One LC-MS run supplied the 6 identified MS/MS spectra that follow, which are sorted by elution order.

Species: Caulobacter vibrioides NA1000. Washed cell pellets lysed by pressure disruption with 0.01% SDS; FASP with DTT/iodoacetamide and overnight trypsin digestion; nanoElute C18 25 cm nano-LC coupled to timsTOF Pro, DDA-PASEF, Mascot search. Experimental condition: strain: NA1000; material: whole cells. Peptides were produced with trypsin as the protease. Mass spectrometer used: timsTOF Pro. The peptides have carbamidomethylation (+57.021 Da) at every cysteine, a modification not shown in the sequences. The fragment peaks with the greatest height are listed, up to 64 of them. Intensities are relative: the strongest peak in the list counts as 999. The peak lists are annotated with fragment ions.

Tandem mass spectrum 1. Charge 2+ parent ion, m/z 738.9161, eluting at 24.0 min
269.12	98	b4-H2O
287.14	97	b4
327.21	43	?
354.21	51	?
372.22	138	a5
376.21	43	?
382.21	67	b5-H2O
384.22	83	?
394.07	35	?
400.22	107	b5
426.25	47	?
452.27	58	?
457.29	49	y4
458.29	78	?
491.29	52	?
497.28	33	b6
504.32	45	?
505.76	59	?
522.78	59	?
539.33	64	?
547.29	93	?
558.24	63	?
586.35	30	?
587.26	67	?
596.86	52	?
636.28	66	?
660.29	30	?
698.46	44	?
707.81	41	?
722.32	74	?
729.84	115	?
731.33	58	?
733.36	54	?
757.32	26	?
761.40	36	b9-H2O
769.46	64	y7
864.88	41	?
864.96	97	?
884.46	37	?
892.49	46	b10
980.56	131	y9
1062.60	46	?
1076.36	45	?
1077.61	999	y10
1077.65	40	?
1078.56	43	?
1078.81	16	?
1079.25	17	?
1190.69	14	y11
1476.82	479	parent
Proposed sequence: AGGTLPPNALQPGKR
Confidence: 90%
Molecular formula: C64H109N21O19
Bonds covered: 6 of 14
Neutral mass: 1475.818 Da

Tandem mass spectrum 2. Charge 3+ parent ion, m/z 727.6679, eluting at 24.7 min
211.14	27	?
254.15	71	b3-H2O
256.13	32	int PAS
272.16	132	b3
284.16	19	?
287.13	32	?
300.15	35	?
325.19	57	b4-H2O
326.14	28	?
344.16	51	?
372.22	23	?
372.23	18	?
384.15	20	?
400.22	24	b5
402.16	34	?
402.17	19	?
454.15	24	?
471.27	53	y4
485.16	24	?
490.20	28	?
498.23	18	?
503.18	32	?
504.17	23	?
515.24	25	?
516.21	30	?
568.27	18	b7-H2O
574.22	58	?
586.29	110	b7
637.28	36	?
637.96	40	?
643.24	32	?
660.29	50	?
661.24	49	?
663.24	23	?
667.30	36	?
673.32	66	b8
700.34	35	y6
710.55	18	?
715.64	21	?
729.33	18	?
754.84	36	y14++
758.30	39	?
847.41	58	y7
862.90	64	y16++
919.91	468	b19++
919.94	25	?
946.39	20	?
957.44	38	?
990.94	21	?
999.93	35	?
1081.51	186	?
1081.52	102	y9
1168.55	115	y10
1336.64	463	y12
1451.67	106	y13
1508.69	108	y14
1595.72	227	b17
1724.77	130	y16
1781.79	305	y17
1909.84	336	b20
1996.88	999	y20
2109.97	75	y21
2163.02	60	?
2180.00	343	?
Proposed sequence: AISAGGESGDPASPHFNDQAPR
Confidence: 99%
Molecular formula: C91H137N29O34
Bonds covered: 17 of 21
Neutral mass: 2179.982 Da

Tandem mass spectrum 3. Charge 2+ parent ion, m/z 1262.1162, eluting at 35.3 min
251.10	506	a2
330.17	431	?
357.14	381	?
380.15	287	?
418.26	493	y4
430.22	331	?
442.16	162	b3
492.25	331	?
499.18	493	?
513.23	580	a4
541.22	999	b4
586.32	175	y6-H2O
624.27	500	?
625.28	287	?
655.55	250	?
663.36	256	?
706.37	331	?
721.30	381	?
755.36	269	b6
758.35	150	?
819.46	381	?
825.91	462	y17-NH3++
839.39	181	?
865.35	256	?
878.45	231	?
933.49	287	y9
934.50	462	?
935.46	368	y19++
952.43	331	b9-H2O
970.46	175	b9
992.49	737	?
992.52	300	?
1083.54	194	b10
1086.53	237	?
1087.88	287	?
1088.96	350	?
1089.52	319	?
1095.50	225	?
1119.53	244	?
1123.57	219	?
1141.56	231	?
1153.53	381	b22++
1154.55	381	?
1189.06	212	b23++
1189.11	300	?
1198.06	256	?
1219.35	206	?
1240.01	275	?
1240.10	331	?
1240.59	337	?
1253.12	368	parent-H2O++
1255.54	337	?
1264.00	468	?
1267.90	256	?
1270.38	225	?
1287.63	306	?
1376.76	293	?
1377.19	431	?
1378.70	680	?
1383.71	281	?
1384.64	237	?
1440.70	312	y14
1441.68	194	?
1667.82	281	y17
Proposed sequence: YDYVITTGGIGPTHDDITADSIAK
Confidence: 90%
Molecular formula: C111H171N27O40
Bonds covered: 11 of 23
Neutral mass: 2522.218 Da

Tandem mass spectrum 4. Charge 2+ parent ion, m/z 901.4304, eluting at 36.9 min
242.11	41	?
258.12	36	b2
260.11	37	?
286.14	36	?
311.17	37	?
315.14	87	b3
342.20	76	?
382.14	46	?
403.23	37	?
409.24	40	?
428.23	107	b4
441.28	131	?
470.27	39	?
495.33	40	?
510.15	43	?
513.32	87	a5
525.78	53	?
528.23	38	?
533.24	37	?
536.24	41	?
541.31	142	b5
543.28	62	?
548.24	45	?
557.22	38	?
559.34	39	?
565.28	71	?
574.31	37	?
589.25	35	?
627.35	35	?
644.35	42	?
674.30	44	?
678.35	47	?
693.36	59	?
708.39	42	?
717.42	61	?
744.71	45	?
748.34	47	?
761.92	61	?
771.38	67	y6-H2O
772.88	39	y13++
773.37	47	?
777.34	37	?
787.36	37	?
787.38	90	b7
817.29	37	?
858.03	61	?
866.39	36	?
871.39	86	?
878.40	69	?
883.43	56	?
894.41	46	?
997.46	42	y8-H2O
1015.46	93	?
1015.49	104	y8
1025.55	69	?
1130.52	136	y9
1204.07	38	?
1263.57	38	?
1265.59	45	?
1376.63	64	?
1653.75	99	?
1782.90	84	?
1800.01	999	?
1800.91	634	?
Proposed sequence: AWGLLMDPEQNEDRK
Confidence: 90%
Molecular formula: C77H120N22O26S
Bonds covered: 6 of 14
Neutral mass: 1800.846 Da

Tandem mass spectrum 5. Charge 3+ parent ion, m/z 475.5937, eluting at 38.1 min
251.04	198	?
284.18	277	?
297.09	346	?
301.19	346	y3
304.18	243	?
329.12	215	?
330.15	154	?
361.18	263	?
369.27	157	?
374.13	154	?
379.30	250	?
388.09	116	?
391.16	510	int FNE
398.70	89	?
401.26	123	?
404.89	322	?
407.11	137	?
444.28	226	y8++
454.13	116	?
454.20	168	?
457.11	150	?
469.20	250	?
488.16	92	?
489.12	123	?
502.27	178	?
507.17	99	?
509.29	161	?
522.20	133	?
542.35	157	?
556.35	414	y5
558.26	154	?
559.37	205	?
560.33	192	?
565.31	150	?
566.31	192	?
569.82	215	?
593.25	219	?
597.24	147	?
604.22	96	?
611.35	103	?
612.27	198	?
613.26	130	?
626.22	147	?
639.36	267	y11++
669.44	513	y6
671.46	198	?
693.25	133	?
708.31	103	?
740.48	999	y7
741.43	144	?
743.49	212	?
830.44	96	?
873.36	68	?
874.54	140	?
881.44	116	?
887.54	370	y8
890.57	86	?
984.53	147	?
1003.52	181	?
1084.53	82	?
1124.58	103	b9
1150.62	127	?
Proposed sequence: FFNEFAIRVPGK
Confidence: 99%
Molecular formula: C69H101N17O16
Bonds covered: 6 of 11
Neutral mass: 1423.759 Da

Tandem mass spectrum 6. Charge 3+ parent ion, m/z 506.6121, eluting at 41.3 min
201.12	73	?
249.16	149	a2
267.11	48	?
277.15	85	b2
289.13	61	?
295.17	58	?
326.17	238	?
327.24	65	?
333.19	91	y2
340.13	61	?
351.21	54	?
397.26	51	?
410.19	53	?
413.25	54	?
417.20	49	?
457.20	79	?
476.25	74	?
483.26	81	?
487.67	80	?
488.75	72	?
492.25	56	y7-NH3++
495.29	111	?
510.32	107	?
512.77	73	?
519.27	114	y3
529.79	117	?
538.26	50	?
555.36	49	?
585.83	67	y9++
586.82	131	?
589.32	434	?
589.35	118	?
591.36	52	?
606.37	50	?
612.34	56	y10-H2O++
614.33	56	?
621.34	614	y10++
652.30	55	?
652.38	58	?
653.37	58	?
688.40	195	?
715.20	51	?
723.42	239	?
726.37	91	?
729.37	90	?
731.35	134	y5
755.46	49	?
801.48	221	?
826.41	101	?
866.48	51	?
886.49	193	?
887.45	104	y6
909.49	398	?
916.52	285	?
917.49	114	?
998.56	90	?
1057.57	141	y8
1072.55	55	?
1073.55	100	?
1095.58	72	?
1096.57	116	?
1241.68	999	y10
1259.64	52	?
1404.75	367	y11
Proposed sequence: LYALGIRPDWWK
Confidence: 99%
Molecular formula: C75H108N18O16
Bonds covered: 8 of 11
Neutral mass: 1516.814 Da